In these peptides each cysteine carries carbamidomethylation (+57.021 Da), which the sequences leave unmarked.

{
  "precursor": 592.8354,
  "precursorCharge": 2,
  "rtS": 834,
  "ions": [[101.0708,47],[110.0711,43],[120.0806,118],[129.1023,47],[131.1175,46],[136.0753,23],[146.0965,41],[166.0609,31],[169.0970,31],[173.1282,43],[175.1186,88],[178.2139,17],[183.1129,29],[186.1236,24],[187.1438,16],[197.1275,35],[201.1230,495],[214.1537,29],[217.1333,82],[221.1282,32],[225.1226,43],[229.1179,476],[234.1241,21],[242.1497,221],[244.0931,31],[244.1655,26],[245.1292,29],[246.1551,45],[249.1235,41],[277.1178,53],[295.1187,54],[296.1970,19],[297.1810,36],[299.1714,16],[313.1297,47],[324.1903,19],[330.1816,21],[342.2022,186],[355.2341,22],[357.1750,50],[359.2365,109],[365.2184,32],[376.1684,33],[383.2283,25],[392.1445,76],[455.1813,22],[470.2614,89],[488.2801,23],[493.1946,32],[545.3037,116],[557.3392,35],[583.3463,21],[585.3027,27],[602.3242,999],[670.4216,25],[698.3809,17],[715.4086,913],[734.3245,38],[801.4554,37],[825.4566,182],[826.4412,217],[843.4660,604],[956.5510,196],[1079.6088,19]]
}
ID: DLLQLGGELAR
Est. probability: 0.99
Alternative assignments: none found
PTMs: none; Theoretical neutral mass: 1183.6561 Da; Explained intensity: 75%; Bonds covered: 9 of 10; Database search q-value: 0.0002; Precursor neutral mass: 1183.656 Da; Residues the ladder does not order: D1-L2
Annotation:
101.0708  imm. Q
175.1186  y1+
201.1230  a2+
214.1537  internal LQ-CO
229.1179  b2+
242.1497  internal LQ
244.0931  internal GGE
246.1551  y2+
299.1714  internal QLG
324.1903  b3-H2O+
342.2022  b3+
355.2341  internal LLQ
357.1750  internal LGGE
359.2365  y3+
470.2614  b4+
488.2801  y4+
545.3037  y5+
583.3463  b5+
585.3027  y6-NH3+
602.3242  y6+
698.3809  y7-NH3+
715.4086  y7+
825.4566  y8-H2O+
843.4660  y8+
956.5510  y9+

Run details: The digestion used trypsin. Instrument of acquisition: Orbitrap Fusion Lumos.